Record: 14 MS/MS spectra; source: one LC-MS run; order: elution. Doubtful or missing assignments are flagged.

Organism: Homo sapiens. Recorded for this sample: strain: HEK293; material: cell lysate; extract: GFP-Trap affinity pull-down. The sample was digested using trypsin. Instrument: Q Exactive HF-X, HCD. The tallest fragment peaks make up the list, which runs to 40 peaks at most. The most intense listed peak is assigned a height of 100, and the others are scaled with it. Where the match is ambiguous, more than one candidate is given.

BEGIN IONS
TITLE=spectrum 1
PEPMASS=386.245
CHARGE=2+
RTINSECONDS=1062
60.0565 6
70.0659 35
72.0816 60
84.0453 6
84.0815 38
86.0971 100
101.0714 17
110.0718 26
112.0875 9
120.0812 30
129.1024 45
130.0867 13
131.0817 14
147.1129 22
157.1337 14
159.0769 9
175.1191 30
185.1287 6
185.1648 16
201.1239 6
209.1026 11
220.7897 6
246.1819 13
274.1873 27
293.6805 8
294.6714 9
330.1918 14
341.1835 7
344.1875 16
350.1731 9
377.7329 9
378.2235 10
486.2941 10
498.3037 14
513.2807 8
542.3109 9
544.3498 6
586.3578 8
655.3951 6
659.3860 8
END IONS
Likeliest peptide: no peptide assigned

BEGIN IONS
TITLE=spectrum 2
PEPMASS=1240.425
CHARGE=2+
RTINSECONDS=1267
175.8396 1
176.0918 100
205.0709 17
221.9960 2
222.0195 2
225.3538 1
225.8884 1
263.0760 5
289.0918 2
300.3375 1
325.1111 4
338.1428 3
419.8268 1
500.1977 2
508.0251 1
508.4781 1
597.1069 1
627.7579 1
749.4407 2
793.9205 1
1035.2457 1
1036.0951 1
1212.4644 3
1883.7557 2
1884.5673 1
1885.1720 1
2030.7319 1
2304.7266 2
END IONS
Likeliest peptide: none found

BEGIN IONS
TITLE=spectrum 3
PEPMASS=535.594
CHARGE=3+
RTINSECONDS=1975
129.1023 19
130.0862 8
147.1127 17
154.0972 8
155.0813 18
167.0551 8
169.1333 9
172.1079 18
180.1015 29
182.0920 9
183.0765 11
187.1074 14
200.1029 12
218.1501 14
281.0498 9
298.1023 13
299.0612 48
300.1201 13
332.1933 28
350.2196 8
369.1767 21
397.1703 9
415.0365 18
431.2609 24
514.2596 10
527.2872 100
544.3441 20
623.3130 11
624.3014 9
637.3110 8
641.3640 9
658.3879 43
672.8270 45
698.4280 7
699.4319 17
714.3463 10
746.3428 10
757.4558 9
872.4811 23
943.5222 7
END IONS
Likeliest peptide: unassigned
A peptide near this m/z would explain some peaks: QADVNLVNAK, charge 2, m/z 536.29; its peaks: 147.1127 y1, 200.1029 b2, 218.1501 y2, 332.1933 y3, 431.2609 y4, 544.3441 y5, 658.3879 y6, 757.4558 y7, 872.4811 y8, 943.5222 y9

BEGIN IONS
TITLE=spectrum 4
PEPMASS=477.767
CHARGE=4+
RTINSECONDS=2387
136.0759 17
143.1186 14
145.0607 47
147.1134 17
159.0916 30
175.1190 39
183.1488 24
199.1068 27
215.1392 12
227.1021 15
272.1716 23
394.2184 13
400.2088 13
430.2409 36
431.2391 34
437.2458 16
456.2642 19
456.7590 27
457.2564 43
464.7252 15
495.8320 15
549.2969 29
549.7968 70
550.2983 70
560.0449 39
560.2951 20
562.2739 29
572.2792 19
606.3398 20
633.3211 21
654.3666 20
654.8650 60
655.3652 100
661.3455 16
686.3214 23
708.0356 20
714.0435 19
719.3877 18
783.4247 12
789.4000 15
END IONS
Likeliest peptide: KQHLEIELKQVMQQR
Probability correct: 90%
Also possible: n/a
Bond coverage: 6 of 14
Annotated peaks: 175.1190 y1, 431.2391 y3, 562.2739 y4, 661.3455 y5, 789.4000 y6, 394.2184 b3

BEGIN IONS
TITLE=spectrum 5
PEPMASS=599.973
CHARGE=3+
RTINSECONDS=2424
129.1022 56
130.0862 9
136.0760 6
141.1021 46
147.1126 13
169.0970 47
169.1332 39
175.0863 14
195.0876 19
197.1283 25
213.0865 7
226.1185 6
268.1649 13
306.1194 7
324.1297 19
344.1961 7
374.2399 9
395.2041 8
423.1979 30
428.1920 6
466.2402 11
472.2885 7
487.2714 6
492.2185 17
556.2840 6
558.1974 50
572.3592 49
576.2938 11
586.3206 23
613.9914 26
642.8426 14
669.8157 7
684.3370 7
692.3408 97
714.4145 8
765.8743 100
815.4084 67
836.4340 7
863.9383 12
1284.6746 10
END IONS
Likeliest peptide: ATLFRITSNAM[Oxidation]INACR
Probability correct: 35%
Also possible: QDRHMLDSPQKSNIK picked at isotope +1, 20%
Annotated peaks, assuming the first: 175.0863 y3^2+, 268.1649 b3-18, 863.9383 y15^2+, 576.2938 y5

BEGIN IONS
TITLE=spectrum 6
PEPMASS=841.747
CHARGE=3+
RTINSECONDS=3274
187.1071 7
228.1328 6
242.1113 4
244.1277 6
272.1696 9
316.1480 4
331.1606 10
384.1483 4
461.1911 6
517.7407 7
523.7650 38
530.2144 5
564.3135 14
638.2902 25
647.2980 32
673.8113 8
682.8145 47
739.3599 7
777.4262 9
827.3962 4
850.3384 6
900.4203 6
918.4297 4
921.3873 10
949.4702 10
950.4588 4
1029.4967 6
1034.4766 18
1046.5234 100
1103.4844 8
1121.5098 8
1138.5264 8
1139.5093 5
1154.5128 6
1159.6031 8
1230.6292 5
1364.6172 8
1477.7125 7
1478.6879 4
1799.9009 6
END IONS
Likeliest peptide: MGDVNQSVASDFILVGLFSHSGSR
Probability correct: 40%
Also possible: n/a
Annotated peaks: 1046.5234 y10, 523.7650 y10^2+, 1364.6172 b13, 1159.6031 y11, 1029.4967 y10-17

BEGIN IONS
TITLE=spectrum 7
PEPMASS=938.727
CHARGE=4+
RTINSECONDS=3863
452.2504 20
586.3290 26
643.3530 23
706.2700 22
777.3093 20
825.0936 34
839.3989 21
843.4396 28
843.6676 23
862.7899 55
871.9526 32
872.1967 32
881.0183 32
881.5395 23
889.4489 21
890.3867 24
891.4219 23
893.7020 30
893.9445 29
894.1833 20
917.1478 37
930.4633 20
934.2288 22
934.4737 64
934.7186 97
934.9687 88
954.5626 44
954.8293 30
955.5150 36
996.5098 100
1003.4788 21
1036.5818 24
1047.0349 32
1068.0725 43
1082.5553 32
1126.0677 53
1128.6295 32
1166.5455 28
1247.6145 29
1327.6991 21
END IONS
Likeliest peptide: LLGSDRVVVLESRPTENPTAHSNLYILAGHENSY
Probability correct: 60%
Also possible: n/a
Annotated peaks: 934.7186 prec-17^4+ isotope, 934.9687 prec-17^4+ 2nd isotope, 934.4737 prec-17^4+, 862.7899 b24^3+, 1068.0725 b20^2+, 917.1478 b25^3+, 825.0936 b23^3+, 954.8293 b26^3+, 1166.5455 y10, 890.3867 y8, 934.2288 prec-18^4+, 706.2700 y6, 1003.4788 y9, 777.3093 y7

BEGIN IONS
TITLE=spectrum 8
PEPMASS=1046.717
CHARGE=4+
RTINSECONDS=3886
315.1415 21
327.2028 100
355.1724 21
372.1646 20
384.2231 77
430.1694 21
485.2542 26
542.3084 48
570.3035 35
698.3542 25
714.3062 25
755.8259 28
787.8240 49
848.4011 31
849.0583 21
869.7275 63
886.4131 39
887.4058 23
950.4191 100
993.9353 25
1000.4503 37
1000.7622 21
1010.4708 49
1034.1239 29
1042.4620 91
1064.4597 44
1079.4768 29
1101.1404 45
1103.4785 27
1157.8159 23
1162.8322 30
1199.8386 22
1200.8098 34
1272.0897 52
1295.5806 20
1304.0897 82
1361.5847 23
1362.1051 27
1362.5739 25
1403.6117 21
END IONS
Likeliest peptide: NVLGWQDANSTEFDPTTSHPVVVDM[Oxidation]PEHNPGQM[Oxidation]GGTMR
Probability correct: 60%
Also possible: NVLGWQDANSTEFDPTTSHPVVVDM[Oxidation]PEHNPGQMGGTM[Oxidation]R, 30%
Annotated peaks, assuming the first: 950.4191 y9, 327.2028 b3, 1042.4620 y19^2+, 1304.0897 y24^2+, 384.2231 b4, 869.7275 y24^3+, 1272.0897 y24-64^2+, 1010.4708 y19-64^2+, 787.8240 y14^2+, 542.3084 a5, 1064.4597 y10, 886.4131 y9-64, 570.3035 b5, 1162.8322 y32^3+, 755.8259 y14-64^2+, 698.3542 b6, 714.3062 y13^2+, 993.9353 y18^2+, 1361.5847 y25^2+, 430.1694 int WQD, 315.1415 int WQ, 1295.5806 y24-17^2+, 372.1646 int GWQ

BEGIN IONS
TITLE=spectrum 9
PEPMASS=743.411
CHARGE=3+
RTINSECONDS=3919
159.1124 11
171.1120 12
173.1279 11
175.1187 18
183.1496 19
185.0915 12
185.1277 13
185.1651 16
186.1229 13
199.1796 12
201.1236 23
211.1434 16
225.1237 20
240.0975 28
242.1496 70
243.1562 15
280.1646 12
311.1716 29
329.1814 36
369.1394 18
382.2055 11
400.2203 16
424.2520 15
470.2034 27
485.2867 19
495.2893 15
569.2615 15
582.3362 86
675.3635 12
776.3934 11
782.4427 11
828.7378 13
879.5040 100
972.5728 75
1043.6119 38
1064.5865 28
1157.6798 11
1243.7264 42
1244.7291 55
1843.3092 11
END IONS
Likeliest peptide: not identified

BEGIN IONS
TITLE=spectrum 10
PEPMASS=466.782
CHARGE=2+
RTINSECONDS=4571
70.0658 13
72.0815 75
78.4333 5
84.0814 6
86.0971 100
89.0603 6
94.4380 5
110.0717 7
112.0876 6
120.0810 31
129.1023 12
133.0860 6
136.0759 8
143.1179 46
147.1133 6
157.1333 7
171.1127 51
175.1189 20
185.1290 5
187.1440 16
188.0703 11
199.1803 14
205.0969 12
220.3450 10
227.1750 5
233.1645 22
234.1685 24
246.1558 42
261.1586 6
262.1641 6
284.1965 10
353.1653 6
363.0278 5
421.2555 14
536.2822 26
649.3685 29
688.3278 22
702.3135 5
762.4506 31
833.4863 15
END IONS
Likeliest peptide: VALLDVFR
Probability correct: 95%
Also possible: n/a
Bond coverage: 6 of 7
Annotated peaks: 86.0971 immonium L/I, 72.0815 immonium V, 171.1127 b2, 143.1179 a2, 120.0810 immonium F, 762.4506 y6, 649.3685 y5, 536.2822 y4, 175.1189 y1, 833.4863 y7, 199.1803 int LL-28, 421.2555 y3, 284.1965 b3, 157.1333 int AL-28, 112.0876 immonium R-17, 227.1750 int LL, 185.1290 int AL

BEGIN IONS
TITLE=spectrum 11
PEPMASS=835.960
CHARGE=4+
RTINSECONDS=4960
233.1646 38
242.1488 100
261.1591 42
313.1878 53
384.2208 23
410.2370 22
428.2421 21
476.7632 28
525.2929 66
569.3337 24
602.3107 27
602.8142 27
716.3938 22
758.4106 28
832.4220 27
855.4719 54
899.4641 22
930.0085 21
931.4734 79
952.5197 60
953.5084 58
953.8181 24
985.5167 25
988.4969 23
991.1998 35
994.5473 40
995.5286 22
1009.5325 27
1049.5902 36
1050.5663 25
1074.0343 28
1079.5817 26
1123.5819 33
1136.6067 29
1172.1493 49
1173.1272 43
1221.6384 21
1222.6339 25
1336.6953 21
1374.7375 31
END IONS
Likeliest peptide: LQAAATLTEVANGIESLGVKPDLPPPPSKAPMK
Probability correct: 90%
Also possible: n/a
Bond coverage: 15 of 32
Annotated peaks: 242.1488 b2, 525.2929 y10^2+, 952.5197 y9, 855.4719 y8, 313.1878 b3, 1172.1493 y23^2+, 994.5473 y19^2+, 1049.5902 y10, 1374.7375 y13, 1136.6067 y22^2+, 758.4106 y7, 476.7632 y9^2+, 1079.5817 y21^2+, 1222.6339 b13-18, 384.2208 b4, 410.2370 int PPSK, 899.4641 b9, 930.0085 y18^2+, 428.2421 y8^2+, 1336.6953 y26^2+

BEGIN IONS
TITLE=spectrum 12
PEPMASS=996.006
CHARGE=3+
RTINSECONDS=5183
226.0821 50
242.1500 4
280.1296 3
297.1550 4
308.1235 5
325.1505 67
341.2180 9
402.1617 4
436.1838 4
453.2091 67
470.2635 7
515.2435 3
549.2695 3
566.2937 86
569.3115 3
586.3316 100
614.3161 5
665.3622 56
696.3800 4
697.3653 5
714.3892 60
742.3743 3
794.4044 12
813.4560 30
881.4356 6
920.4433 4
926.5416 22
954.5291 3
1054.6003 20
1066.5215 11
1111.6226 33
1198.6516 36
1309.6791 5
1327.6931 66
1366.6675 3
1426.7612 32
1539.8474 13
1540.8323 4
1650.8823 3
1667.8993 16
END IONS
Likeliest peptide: no peptide assigned

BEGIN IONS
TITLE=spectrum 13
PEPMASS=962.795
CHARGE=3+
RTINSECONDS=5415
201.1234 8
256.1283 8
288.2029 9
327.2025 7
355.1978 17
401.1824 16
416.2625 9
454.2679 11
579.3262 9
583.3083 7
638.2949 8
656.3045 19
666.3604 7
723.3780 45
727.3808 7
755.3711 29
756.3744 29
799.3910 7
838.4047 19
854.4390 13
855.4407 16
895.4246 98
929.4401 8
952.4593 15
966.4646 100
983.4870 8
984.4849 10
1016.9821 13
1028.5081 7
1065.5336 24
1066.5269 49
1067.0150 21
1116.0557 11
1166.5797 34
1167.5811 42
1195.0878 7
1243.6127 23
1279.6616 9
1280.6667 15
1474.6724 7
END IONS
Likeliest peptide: no reliable match

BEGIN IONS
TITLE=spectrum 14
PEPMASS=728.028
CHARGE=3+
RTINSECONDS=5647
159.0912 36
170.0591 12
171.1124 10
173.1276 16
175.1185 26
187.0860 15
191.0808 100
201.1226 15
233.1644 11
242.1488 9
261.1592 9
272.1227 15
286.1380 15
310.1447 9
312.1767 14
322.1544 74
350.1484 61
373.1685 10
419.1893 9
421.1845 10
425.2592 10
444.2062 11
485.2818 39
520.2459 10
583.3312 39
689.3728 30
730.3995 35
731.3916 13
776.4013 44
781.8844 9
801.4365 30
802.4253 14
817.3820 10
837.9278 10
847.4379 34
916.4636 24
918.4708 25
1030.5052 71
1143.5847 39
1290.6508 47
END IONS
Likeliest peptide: unknown